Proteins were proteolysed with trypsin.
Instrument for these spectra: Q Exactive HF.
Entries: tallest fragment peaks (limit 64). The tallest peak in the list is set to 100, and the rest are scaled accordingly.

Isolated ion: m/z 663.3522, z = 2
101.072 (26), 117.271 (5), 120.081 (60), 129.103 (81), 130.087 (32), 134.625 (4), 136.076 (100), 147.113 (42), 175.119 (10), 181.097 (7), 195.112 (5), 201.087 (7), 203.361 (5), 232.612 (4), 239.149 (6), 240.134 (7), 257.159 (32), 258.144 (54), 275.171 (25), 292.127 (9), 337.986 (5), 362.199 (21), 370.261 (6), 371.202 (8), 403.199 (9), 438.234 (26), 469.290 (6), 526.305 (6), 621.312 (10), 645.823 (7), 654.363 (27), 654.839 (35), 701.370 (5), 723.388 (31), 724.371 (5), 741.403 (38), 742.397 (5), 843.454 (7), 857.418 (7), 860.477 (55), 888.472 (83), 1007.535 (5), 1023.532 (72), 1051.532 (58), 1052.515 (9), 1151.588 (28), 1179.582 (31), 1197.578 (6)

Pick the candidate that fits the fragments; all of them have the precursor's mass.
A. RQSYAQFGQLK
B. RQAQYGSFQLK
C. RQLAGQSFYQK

The answer is C. Count the b and y ions that match: 2 for A, 2 for B and 12 for C.

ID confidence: very high, 99%
Fragment matches: 147.11 -> y1; 275.17 -> y2; 438.23 -> y3; 857.42 -> y7; 469.29 -> b4; 526.31 -> b5; 654.36 -> b6; 741.40 -> b7; 371.20 -> b7++; 888.47 -> b8; 1051.53 -> b9; 1179.58 -> b10; 129.10 -> y1-H2O; 130.09 -> y1-NH3; 257.16 -> y2-H2O; 258.14 -> y2-NH3; 1023.53 -> y9-H2O; 1151.59 -> y10-H2O; 723.39 -> b7-H2O; 724.37 -> b7-NH3; 362.20 -> b7-H2O++; 370.26 -> a3; 860.48 -> a8; 654.84 -> prec-NH3++; 292.13 -> internal YQ; 101.07 -> immonium Q; 120.08 -> immonium F; 136.08 -> immonium Y